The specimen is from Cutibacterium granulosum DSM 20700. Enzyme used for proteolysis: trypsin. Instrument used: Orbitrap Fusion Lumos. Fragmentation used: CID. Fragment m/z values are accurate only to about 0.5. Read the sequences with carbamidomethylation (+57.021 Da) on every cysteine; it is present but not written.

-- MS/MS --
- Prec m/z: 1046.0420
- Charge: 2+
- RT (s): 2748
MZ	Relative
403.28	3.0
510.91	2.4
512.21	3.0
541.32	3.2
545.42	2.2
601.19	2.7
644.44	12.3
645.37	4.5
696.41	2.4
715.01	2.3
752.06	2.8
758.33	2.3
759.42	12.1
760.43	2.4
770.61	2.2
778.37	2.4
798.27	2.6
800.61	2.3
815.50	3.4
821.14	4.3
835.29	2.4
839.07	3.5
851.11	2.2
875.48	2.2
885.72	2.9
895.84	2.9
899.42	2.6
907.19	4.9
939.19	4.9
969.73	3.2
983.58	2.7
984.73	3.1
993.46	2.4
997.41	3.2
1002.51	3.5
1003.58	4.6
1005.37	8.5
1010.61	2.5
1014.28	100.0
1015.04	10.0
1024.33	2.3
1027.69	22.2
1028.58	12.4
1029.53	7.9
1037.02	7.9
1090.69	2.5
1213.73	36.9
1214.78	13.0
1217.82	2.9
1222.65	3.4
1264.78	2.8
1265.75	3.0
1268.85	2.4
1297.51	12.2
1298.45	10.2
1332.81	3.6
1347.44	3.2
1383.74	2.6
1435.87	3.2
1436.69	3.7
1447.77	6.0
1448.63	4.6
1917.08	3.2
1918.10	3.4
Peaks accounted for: y10 at 1213.73, y10 M+1 at 1214.78, y5 at 644.44, y6 at 759.42, b13 at 1447.77, y16²⁺ at 939.19, b13 M+1 at 1448.63, y5 M+1 at 645.37, b12 at 1332.81, y8 at 1002.51, y14²⁺ at 839.07, b17 M+1 at 1918.10, b17 at 1917.08, b11 at 1217.82, y6 M+1 at 760.43, y4 at 545.42
ID: TISIGM[+15.9949]MKPNKDDVIAWR 75% or TISIGMM[+15.9949]KPNKDDVIAWR 25%
The doubt is over which residue is modified.